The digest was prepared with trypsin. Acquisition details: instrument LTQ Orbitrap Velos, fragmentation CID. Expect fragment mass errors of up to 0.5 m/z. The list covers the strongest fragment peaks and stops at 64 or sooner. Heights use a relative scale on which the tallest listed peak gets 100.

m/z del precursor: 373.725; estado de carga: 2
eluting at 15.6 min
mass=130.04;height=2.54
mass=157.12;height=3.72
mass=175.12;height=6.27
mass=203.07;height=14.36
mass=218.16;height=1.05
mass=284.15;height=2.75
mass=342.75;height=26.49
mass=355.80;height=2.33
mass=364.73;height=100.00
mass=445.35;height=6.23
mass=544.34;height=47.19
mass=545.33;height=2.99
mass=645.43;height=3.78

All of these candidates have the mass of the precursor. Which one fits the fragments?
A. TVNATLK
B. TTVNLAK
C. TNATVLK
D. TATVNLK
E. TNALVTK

Choice B, TTVNLAK. Tally of matched b and y ions: 1 for A, 5 for B, 1 for C, 1 for D and 1 for E.

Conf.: 99%
Fragment ions: 218.16 is y2 +AK; 445.35 is y4 +NL; 544.34 is y5 +V; 645.43 is y6 +T; 203.07 is b2 +TT; 130.04 is y1-NH3; 284.15 is b3-H2O; 175.12 is a2; 364.73 is precursor-H2O++; 545.33 is y5 13C